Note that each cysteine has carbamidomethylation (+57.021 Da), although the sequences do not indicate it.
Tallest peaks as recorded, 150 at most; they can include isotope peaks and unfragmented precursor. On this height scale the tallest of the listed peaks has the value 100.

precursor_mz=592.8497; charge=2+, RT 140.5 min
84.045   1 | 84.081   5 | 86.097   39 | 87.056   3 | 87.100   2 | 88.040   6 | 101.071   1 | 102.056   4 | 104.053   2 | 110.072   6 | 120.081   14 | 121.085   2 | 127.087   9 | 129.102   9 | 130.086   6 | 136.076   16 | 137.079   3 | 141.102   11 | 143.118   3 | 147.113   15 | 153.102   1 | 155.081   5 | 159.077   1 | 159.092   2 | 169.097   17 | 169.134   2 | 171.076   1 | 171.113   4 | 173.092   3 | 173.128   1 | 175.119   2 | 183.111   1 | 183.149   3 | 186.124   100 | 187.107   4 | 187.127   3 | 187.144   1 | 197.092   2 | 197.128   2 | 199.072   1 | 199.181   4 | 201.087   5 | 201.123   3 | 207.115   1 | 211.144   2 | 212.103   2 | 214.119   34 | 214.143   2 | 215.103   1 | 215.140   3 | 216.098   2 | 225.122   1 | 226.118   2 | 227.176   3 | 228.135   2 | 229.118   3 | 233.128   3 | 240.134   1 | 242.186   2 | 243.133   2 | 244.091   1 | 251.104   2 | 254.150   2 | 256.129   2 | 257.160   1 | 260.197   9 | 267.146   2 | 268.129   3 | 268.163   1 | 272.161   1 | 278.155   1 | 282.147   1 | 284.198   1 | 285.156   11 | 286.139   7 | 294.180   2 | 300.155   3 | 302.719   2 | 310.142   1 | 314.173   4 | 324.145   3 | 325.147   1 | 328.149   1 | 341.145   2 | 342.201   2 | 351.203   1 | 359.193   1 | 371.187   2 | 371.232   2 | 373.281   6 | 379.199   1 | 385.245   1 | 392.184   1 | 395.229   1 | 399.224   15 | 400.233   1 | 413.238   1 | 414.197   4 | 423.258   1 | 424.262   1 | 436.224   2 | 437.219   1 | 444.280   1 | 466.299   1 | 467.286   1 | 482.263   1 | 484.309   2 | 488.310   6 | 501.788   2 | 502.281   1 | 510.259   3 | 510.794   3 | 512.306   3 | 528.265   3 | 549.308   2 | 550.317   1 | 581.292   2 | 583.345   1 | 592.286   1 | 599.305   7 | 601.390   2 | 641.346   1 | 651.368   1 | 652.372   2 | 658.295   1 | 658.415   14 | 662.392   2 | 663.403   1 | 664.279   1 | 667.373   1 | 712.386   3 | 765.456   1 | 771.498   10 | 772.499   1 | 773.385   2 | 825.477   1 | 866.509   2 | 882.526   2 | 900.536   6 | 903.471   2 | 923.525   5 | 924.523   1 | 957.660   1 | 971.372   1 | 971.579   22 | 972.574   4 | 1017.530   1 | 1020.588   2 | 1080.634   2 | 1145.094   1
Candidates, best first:
- NVAEIGLDILK	very high, 99%
Modifications: none
Chemical formula: C53H93N13O17
Mass error: +3.0 ppm
Matched intensity: 63%
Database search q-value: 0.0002
Protein's organism: Caenorhabditis elegans
Observed mass: 1183.685 Da
Residues the ladder does not order: N1-V2
Annotation: 84.045 [immonium E-H2O] | 84.081 [immonium K-NH3] | 86.097 [immonium L/I] | 87.056 [a1+] | 87.100 [immonium L/I M+1] | 88.040 [immonium D] | 102.056 [immonium E] | 129.102 [y1-H2O+] | 130.086 [y1-NH3+] | 143.118 [int. VA-CO] | 147.113 [y1+] | 171.113 [int. VA] | 173.092 [int. AE-CO] | 186.124 [a2+] | 187.127 [a2+ M+1] | 197.092 [b2-NH3+] | 199.181 [int. IL-CO] | 201.087 [int. AE] | 201.123 [int. LD-CO] | 214.119 [b2+] | 215.140 [int. EI-CO] | 225.122 [int. EI-H2O] | 227.176 [int. IL] | 229.118 [int. LD] | 242.186 [y2-H2O+] | 243.133 [int. EI] | 257.160 [a3+] | 260.197 [y2+] | 267.146 [b3-H2O+] | 268.129 [b3-NH3+] | 282.147 [int. VAE-H2O] | 284.198 [int. IGL] | 285.156 [b3+] | 286.139 [int. GLD] | 300.155 [int. VAE] | 314.173 [int. AEI] | 342.201 [int. LDI] | 373.281 [y3+] | 399.224 [int. IGLD] | 413.238 [int. VAEI] | 414.197 [b4+] | 488.310 [y4+] | 510.259 [b5-NH3+] | 601.390 [y5+] | 658.415 [y6+] | 771.498 [y7+] | 772.499 [y7+ M+1] | 882.526 [y8-H2O+] | 900.536 [y8+] | 971.579 [y9+] | 972.574 [y9+ M+1]

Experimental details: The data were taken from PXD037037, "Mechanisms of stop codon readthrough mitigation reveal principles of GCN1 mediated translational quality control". Species in the dataset: Caenorhabditis elegans and Homo sapiens. Proteins were cut into peptides with trypsin. Fragmentation was carried out by HCD, with Q Exactive HF as the instrument.